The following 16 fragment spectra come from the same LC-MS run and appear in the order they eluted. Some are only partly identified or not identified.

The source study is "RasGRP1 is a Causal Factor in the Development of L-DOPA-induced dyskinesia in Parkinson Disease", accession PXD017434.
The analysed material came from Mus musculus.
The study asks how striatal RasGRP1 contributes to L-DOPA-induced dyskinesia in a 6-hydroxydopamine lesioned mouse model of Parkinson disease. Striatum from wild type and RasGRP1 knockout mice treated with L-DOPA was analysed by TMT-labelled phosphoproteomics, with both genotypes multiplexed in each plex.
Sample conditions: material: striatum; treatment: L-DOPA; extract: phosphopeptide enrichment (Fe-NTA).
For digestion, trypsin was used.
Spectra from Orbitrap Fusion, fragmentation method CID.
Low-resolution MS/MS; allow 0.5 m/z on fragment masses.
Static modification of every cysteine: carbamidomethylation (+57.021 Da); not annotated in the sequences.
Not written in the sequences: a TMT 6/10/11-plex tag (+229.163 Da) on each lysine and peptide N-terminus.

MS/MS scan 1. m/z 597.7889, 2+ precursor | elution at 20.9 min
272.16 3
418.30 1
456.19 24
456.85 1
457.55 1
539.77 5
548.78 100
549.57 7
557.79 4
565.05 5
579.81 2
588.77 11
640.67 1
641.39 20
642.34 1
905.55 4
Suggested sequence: TSPGS(ph)PSPR (confidence 80%) / TSPGSPS(ph)PR (confidence 5%) / none of these (confidence 15%)
These differ only in where the modification sits.
Protein: LIM domain only 7 (Lmo7, A0AAQ4VMW3)
Ions assigned (top candidate): 272.16 (y2) | 418.30 (b2) | 456.19 (y4) | 548.78 (precursor-H3PO4^2) | 588.77 (precursor-H2O^2) | 641.39 (b5-H3PO4) | 642.34 (b5-H3PO4 M+1) | 905.55 (b7-H2O)

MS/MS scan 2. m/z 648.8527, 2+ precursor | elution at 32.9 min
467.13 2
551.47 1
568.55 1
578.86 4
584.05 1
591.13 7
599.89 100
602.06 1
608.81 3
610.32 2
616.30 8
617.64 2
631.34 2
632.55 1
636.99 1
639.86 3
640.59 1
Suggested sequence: IRS(ph)QTNLR (confidence 55%) / none of these (confidence 45%)
Ions assigned: 599.89 (precursor-H3PO4^2) | 639.86 (precursor-H2O^2)

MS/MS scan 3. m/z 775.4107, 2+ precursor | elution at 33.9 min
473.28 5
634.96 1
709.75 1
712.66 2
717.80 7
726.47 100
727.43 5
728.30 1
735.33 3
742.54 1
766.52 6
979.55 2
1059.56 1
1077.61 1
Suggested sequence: QLS(ph)SNTHPK (confidence 25%) / QLSS(ph)NTHPK (confidence 20%) / QLSSNT(ph)HPK (confidence 15%) / none of these (confidence 40%)
These differ only in where the modification sits.
Ions assigned (top candidate): 473.28 (y2) | 726.47 (precursor-H3PO4^2) | 766.52 (precursor-H2O^2) | 979.55 (b7-H3PO4)

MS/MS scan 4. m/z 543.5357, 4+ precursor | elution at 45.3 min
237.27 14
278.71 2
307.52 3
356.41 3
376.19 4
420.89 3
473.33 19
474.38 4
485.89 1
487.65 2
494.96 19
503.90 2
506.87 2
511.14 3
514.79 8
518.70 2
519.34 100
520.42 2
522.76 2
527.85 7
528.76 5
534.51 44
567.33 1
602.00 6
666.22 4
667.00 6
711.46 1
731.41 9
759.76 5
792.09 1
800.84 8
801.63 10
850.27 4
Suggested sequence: KAEGAGTEEEGT(ph)PK (confidence 90%)
Modified residues: phosphorylation on T12; Monoisotopic mass: 2170.1127 Da; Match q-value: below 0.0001; Protein: Brain acid soluble protein 1 (Basp1, Q91XV3)
Ions assigned: 237.27 (y2^2) | 278.71 (y3-H3PO4^2) | 307.52 (y4-H3PO4^2) | 356.41 (y4^2) | 376.19 (y1) | 420.89 (y5^2) | 473.33 (y2) | 474.38 (y2 M+1) | 519.34 (precursor-H3PO4^4) | 602.00 (b8^2) | 666.22 (b9^2) | 800.84 (b12-H3PO4^2) | 850.27 (b12^2)

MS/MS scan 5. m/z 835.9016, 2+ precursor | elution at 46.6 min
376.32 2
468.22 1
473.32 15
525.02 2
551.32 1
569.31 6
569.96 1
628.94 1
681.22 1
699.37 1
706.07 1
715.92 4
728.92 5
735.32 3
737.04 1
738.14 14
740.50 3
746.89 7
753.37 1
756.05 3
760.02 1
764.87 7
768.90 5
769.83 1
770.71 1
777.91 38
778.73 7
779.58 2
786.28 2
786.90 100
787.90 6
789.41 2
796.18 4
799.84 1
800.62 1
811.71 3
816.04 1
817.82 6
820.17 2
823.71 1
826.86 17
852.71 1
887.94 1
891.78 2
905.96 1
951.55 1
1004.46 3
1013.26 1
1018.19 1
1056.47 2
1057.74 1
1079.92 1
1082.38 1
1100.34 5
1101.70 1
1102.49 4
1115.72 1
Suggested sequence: THTPS(ph)PTS(ph)PK (confidence 75%) / THTPSPT(ph)S(ph)PK (confidence 15%) / THTPS(ph)PT(ph)SPK (confidence 10%)
These differ only in where the modification sits.
Protein: Adenylyl cyclase-associated protein 2 (Cap2, Q9CYT6)
Ions assigned (top candidate): 473.32 (y2) | 569.31 (b3) | 735.32 (b5-H3PO4) | 740.50 (y5-H3PO4) | 786.90 (precursor-H3PO4^2) | 826.86 (precursor-H2O^2) | 1004.46 (y7-H3PO4) | 1100.34 (b8-H3PO4) | 1102.49 (y7)

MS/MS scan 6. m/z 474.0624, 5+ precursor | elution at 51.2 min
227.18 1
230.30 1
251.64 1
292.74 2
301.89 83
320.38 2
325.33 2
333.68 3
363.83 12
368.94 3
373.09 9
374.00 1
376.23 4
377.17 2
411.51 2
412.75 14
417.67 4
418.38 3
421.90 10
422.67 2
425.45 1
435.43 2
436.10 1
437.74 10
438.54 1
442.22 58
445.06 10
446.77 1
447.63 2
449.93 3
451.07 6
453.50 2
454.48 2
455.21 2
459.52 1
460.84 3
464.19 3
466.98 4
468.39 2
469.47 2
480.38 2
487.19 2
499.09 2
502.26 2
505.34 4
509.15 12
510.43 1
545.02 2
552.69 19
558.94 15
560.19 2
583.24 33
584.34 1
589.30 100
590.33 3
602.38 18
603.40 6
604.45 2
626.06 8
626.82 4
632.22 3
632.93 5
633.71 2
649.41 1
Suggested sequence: TERHS(ph)PVFSGKPEK (confidence 98%)
Modified residues: phosphorylation on S5; Monoisotopic mass: 2365.2764 Da; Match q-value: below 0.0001; Protein: Ankyrin-2 (Ank2, Q8C8R3)
Ions assigned: 301.89 (y3^2) | 373.09 (b7^3) | 376.23 (y1) | 421.90 (b8^3) | 442.22 (b2-H2O) | 505.34 (y2) | 509.15 (b6^2 or y5^2) | 552.69 (y6^2) | 558.94 (b7^2) | 583.24 (b8-H3PO4^2) | 589.30 (b11^3) | 602.38 (y3) | 603.40 (y3 M+1) | 626.06 (y7^2)

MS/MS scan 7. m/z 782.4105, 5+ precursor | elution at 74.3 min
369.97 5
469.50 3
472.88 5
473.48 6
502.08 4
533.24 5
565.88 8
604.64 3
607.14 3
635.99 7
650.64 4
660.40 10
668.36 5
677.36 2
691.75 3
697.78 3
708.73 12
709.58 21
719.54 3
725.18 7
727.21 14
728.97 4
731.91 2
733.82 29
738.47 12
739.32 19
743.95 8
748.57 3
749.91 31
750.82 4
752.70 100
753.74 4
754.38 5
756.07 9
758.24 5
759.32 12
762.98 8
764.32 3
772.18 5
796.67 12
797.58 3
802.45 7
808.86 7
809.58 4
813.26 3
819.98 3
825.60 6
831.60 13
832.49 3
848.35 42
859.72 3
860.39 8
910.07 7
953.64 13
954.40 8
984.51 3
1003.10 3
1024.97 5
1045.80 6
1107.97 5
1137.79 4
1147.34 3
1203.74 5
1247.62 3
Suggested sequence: REHANIDAQSGSQAPNPSTTISPGKS(ph)PPPAK (confidence 45%) / REHANIDAQSGSQAPNPSTTIS(ph)PGKSPPPAK (confidence 35%) / none of these (confidence 20%)
These differ only in where the modification sits.
Ions assigned (top candidate): 660.40 (y8^2 or y9-H3PO4^2) | 738.47 (y5) | 752.70 (y10^2) | 762.98 (precursor-H3PO4^5) | 831.60 (b22^3) | 848.35 (b14^2) | 953.64 (b16^2 or y14^2) | 1247.62 (b9-NH3)

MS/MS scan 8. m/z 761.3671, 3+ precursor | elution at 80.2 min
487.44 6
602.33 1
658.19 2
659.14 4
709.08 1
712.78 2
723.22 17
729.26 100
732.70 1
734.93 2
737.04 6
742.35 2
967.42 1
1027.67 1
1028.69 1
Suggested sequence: RGES(ph)LDNLDSQRPGSWR (confidence 60%) / none of these (confidence 40%)
Ions assigned: 487.44 (y8^2)

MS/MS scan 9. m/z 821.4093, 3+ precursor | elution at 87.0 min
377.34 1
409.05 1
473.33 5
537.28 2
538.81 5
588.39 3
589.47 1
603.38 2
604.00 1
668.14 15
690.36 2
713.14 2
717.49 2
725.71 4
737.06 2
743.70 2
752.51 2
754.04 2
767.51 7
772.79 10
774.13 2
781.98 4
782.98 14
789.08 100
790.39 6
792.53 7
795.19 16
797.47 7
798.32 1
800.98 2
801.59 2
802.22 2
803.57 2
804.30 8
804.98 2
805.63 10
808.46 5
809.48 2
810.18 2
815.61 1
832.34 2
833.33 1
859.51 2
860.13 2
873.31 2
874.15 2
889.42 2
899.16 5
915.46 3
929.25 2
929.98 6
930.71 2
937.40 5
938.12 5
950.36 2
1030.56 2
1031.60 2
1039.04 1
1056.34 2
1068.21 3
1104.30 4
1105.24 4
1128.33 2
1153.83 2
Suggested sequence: GVSDEDT(ph)DEEKETLK (confidence 99%)
Modified residues: phosphorylation on T7; Monoisotopic mass: 2461.2081 Da; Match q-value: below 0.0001; Protein: Rab GTPase-activating protein 1 (Rabgap1, A2AWA9)
Ions assigned: 473.33 (b3) | 588.39 (b4) | 589.47 (b4 M+1) | 603.38 (y6^2) | 668.14 (y7^2) | 725.71 (y8^2) | 789.08 (precursor-H3PO4^3) | 915.46 (b7-H3PO4) | 938.12 (y11^2)

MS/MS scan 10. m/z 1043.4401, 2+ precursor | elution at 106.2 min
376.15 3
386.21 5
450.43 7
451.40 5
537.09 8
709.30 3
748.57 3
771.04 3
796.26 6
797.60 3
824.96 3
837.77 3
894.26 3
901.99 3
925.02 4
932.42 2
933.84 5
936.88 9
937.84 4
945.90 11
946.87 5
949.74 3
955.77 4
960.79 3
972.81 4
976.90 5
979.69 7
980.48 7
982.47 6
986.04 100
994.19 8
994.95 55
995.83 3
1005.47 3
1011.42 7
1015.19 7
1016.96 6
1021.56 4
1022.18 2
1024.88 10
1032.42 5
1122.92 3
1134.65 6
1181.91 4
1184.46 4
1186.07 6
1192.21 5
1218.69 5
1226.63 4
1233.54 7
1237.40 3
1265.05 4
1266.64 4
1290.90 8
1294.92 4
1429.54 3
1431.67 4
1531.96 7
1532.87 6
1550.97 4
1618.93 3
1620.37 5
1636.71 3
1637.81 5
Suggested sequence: RLSQS(ph)S(ph)LESATSPSCS (confidence 25%) / RLS(ph)QSS(ph)LESATSPSCS (confidence 20%) / RLS(ph)QS(ph)SLESATSPSCS (confidence 15%) / none of these (confidence 40%)
These differ only in where the modification sits.
Ions assigned (top candidate): 386.21 (b1) | 537.09 (y5) | 709.30 (y7) | 796.26 (y8) | 994.95 (precursor-H3PO4^2) | 1431.67 (b10-NH3) | 1636.71 (b12)

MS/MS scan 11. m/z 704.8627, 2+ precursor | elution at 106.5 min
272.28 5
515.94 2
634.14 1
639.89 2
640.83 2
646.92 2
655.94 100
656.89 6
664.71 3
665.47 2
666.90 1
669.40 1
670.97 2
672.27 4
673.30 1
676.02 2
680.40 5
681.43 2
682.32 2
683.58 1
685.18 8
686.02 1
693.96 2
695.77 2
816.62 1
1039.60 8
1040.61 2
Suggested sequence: GPLASPAFS(ph)PR (confidence 35%) / GPLAS(ph)PAFSPR (confidence 20%) / none of these (confidence 45%)
These differ only in where the modification sits.
Ions assigned (top candidate): 272.28 (y2) | 655.94 (precursor-H3PO4^2) | 695.77 (precursor-H2O^2) | 1039.60 (b9-H3PO4) | 1040.61 (b9-H3PO4 M+1)

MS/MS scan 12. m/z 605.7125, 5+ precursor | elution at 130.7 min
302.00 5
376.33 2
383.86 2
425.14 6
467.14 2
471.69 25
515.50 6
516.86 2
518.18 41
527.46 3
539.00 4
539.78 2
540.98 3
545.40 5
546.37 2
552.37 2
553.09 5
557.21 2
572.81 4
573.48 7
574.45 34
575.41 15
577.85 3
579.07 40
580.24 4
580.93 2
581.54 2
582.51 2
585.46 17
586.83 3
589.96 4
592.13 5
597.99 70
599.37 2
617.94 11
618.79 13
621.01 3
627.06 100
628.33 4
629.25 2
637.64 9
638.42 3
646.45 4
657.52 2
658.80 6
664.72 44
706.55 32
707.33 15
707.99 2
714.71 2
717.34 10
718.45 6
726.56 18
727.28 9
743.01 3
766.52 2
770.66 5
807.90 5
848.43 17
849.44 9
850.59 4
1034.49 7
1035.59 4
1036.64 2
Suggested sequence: GEETAMWISGPGPAPSKST(ph)PEK (confidence 60%) / GEETAMWISGPGPAPSKS(ph)TPEK (confidence 20%) / GEETAMWISGPGPAPS(ph)KSTPEK (confidence 15%)
These differ only in where the modification sits.
Ions assigned (top candidate): 376.33 (y1) | 545.40 (b3) | 546.37 (b3 M+1) | 574.45 (b8^2) | 579.07 (y12^3) | 597.99 (y13^3) | 617.94 (b9^2) | 627.06 (y14^3) | 628.33 (b4-H2O) | 629.25 (b4-H2O M+1) | 664.72 (y15^3) | 706.55 (y8^2) | 717.34 (b5) | 726.56 (y16^3) | 848.43 (b6) | 849.44 (b6 M+1) | 1034.49 (b7) | 1035.59 (b7 M+1)

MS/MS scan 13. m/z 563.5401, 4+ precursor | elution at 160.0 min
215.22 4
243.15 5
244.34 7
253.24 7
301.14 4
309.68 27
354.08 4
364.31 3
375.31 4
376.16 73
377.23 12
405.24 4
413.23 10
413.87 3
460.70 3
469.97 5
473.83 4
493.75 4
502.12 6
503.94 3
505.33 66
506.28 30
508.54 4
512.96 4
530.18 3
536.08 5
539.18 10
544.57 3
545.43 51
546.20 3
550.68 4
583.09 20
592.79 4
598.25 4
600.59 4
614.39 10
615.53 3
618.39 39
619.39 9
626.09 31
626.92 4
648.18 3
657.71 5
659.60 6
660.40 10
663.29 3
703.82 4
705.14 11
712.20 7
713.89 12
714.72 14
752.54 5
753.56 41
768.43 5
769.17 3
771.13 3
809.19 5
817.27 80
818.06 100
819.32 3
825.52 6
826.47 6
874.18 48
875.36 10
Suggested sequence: SDS(ph)LILDHQWELEK (confidence 60%) / S(ph)DSLILDHQWELEK (confidence 35%)
These differ only in where the modification sits.
Protein: Kinesin-like protein KIF1A (Kif1a, P33173)
Ions assigned (top candidate): 309.68 (y3^2) | 376.16 (y1) | 377.23 (y1 M+1) | 413.23 (b5^2) | 505.33 (y2) | 506.28 (y2 M+1) | 539.18 (precursor-H3PO4^4) | 614.39 (b4-H3PO4) | 615.53 (b4-H3PO4 M+1) | 618.39 (y3) | 619.39 (y3 M+1) | 703.82 (b10-H3PO4^2) | 705.14 (y9-H2O^2 or y9-NH3^2) | 712.20 (b4) | 713.89 (y9^2) | 768.43 (b11-H3PO4^2) | 817.27 (b11^2) | 874.18 (b12^2)

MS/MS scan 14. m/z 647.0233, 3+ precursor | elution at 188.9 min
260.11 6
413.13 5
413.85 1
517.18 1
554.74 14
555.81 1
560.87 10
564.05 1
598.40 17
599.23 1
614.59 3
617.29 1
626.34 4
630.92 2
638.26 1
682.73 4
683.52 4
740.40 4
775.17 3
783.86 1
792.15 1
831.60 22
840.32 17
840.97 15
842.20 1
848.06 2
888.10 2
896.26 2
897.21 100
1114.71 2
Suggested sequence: S(ph)AKPETVIDSLLQ (confidence 90%) / SAKPET(ph)VIDSLLQ (confidence 5%)
These differ only in where the modification sits.
Modified residues: phosphorylation on S1; Monoisotopic mass: 1938.0481 Da; Protein: Kinesin-like protein KIF3A (Kif3a, P28741)
Ions assigned (top candidate): 260.11 (y2) | 614.59 (precursor-H3PO4^3) | 626.34 (b7^2) | 682.73 (b8^2) | 740.40 (b9^2) | 831.60 (b11-H2O^2) | 840.32 (b11^2) | 848.06 (b12-H3PO4^2) | 888.10 (b12-H2O^2) | 897.21 (b12^2)

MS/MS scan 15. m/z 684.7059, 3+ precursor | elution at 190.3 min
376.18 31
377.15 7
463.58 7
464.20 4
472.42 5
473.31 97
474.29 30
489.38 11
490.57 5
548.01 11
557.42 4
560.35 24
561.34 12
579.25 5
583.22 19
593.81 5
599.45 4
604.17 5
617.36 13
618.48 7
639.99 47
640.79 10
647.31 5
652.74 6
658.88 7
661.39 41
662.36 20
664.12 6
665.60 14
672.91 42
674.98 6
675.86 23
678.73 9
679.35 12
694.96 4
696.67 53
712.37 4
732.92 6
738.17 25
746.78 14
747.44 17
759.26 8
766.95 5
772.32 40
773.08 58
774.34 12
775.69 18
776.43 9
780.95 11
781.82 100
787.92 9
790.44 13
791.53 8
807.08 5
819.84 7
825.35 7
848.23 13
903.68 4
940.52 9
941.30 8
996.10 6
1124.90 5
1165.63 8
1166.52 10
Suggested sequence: SLDS(ph)LDPAGLLTSPK (confidence 60%) / S(ph)LDSLDPAGLLTSPK (confidence 40%)
These differ only in where the modification sits.
Protein: Disks large-associated protein 1 (Dlgap1, Q9D415)
Ions assigned (top candidate): 376.18 (y1) | 377.15 (y1 M+1) | 473.31 (y2) | 474.29 (y2 M+1) | 548.01 (y9-H2O^2) | 560.35 (y3) | 583.22 (b9^2) | 639.99 (b10^2) | 647.31 (b11-H3PO4^2) | 661.39 (y4) | 662.36 (y4 M+1) | 678.73 (precursor-H2O^3) | 696.67 (b11^2) | 712.37 (b4) | 746.78 (b12^2) | 774.34 (y5) | 825.35 (b5) | 940.52 (b6) | 1165.63 (b9)

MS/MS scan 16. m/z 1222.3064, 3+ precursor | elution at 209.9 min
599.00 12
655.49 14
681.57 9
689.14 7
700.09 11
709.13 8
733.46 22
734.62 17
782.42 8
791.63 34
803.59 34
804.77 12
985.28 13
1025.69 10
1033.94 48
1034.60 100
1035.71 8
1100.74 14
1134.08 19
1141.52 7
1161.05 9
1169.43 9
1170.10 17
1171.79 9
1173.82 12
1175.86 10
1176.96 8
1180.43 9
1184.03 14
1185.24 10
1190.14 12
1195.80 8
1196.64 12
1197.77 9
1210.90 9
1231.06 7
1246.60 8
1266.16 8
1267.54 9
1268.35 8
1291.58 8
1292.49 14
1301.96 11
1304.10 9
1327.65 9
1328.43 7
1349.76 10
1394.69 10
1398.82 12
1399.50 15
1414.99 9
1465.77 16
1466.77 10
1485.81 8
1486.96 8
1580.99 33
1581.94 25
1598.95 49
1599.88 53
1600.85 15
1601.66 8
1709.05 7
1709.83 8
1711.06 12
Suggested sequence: VAPLATTEDSLASIPFIDEPTS(ph)PSIDLQAK (confidence 70%) / VAPLATTEDSLASIPFIDEPTSPS(ph)IDLQAK (confidence 15%) / none of these (confidence 15%)
These differ only in where the modification sits.
Protein: Rho GTPase-activating protein 23 (Arhgap23, Q69ZH9)
Ions assigned (top candidate): 681.57 (b5) | 700.09 (b12^2) | 733.46 (y11^2) | 782.42 (b6) | 803.59 (y5) | 804.77 (y5 M+1) | 1033.94 (y16^2) | 1100.74 (y8) | 1134.08 (y18^2) | 1196.64 (b10-H2O) | 1197.77 (b10-H2O M+1) | 1327.65 (b11 or y22^2) | 1398.82 (b12) | 1465.77 (y11) | 1466.77 (y11 M+1) | 1485.81 (b13) | 1486.96 (b13 M+1) | 1580.99 (b14-H2O) | 1581.94 (b14-H2O M+1) | 1598.95 (b14) | 1599.88 (b14 M+1) | 1709.83 (y13)